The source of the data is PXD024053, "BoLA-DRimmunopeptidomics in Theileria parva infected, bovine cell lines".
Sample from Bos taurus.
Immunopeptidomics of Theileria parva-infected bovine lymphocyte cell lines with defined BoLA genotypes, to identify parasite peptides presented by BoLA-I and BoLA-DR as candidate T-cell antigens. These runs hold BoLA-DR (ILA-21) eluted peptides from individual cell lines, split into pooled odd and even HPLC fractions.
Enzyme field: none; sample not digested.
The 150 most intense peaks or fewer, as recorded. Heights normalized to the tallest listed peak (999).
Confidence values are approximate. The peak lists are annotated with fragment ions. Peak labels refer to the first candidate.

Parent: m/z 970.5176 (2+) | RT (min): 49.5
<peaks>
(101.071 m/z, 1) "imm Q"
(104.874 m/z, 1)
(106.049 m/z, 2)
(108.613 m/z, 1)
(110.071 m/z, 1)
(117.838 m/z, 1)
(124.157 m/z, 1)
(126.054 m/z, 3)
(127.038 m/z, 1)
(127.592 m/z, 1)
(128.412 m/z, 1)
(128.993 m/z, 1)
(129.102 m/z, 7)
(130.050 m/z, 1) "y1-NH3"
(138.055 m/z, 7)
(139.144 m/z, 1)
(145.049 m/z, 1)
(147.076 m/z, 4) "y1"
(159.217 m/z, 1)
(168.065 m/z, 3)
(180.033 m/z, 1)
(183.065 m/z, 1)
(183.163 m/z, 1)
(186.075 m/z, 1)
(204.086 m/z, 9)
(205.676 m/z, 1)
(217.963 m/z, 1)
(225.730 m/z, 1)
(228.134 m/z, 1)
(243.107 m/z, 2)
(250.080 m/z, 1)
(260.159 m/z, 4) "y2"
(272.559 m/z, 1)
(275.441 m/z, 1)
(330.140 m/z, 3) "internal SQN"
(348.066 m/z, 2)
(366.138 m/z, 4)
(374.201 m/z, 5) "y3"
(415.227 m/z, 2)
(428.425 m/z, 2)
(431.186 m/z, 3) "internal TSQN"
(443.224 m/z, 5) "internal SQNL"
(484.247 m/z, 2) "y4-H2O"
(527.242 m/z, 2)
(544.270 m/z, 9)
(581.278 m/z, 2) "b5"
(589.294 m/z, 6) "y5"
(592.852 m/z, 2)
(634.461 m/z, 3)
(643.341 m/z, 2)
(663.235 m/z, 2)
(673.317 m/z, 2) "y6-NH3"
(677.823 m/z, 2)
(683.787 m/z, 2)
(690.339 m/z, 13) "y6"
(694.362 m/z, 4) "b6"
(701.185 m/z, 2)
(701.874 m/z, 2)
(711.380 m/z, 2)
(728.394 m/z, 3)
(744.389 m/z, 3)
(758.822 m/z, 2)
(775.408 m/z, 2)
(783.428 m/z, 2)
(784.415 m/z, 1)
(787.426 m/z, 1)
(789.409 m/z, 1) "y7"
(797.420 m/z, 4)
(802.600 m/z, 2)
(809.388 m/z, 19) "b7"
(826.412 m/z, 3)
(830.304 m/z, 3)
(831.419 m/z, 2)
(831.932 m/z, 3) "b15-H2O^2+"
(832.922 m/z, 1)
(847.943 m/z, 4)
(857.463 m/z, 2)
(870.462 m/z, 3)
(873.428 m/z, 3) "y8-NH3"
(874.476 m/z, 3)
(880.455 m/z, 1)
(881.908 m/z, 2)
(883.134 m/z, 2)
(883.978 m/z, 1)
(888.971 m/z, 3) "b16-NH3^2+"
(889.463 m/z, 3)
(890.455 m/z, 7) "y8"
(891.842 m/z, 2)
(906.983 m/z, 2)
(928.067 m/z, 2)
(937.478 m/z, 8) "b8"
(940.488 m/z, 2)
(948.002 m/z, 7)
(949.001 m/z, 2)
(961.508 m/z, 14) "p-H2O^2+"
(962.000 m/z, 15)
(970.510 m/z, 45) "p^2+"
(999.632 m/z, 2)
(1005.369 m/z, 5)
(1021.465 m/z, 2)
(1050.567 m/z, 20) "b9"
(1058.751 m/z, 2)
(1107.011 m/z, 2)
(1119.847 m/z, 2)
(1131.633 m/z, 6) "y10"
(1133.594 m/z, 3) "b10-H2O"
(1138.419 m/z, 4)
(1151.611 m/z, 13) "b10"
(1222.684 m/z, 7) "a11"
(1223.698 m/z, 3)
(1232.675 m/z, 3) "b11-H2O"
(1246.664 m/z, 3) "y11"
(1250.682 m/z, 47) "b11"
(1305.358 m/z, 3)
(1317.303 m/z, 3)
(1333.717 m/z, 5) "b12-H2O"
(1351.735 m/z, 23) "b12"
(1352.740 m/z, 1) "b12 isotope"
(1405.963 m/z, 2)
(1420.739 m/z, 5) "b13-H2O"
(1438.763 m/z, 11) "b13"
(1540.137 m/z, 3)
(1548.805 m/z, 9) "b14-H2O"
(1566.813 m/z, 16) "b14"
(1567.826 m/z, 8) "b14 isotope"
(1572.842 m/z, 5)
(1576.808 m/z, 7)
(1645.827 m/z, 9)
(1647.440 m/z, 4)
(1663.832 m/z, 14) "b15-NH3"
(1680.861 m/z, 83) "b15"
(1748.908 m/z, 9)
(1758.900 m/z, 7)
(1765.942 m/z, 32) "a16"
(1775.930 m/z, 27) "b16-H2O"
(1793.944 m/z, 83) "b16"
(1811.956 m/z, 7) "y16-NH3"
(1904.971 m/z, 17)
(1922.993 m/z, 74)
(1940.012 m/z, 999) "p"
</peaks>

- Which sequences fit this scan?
  [Gln->pyro-Glu]-QQQGRLDKLTVTSQNLQ
Reliability: 0.99
Not ruled out: -

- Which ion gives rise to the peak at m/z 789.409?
  It is y7 at m/z 789.409: the last 7 residues (VTSQNLQ), charge 1+.

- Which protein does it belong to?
  Ia antigen-associated invariant chain (CD74, A0A3Q1MEG8), residues 57 to 73 (other genes whose proteins hold it: 1).